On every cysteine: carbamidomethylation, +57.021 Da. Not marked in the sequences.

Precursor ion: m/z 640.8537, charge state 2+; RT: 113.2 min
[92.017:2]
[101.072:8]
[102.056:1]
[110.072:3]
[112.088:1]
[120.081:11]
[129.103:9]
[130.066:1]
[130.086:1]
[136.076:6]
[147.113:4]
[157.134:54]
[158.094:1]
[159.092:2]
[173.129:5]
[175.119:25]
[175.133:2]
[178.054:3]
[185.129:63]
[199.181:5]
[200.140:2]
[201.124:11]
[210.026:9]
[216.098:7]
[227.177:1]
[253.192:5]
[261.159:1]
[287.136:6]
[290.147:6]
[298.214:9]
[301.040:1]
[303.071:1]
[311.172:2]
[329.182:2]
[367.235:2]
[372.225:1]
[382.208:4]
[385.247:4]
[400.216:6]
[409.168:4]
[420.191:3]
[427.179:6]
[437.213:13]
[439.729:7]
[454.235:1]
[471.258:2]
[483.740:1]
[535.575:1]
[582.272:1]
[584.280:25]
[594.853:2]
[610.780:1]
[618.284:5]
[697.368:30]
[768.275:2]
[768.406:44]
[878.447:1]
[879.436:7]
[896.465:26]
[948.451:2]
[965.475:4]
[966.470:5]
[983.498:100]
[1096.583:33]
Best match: ALISQALFFDR
Match confidence: 99%
Competing matches: n/a
Modified residues: none; Formula: C60H93N15O16; Error: +0.3 ppm; Explained intensity: 85%; Bond coverage: 9 of 10; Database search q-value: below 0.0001; Observed mass: 1279.693 Da; Order taken from the database: A1-L2
Ion assignments: 983.50 = y8 | 185.13 = b2 | 157.13 = a2 | 768.41 = y6 | 1096.58 = y9 | 697.37 = y5 | 896.47 = y7 | 175.12 = y1 | 584.28 = y4 | 437.21 = y3 | 201.12 = int(IS) | 120.08 = imm. F | 298.21 = b3 | 101.07 = imm. Q | 879.44 = y7-NH3 | 216.10 = int(SQ) | 439.73 = y7-H2O 2+ | 287.14 = int(SQA) | 290.15 = y2 | 199.18 = int(LI-CO) | 173.13 = int(IS-CO) | 966.47 = y8-NH3 | 385.25 = b4 | 420.19 = y3-NH3 | 367.24 = b4-H2O | 329.18 = int(ISQ) | 311.17 = int(ISQ-H2O) | 227.18 = int(LI) | 483.74 = y8-NH3 2+ | 112.09 = imm. R-NH3 | 878.45 = y7-H2O | 158.09 = y1-NH3 | 261.16 = int(LF)

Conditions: Protease for the digest: trypsin. Analysis was carried out on Q Exactive.